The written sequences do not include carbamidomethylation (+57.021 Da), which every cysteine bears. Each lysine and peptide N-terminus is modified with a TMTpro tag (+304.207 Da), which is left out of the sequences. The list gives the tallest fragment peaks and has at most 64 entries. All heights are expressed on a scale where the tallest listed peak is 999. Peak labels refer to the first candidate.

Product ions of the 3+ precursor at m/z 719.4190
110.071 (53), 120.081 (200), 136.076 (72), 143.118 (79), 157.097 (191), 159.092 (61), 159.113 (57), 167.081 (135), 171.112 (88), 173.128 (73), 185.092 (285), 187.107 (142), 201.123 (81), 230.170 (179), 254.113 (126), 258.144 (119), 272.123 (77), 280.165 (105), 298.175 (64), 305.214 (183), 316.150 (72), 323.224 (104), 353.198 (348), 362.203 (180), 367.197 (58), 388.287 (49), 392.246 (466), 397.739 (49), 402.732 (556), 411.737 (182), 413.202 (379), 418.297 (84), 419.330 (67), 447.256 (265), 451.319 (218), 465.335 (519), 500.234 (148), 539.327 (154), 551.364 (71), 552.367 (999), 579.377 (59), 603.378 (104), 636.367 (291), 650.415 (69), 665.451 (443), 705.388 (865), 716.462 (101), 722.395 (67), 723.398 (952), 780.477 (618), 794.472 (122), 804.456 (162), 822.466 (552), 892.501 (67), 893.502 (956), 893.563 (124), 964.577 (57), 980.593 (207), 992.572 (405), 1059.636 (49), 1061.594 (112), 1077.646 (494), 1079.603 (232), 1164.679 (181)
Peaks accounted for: -
Best candidate: no reliable match

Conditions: The sample was obtained from Homo sapiens. Peptides were generated by digestion with trypsin. Note that the data were acquired on Orbitrap Exploris 480 with HCD fragmentation.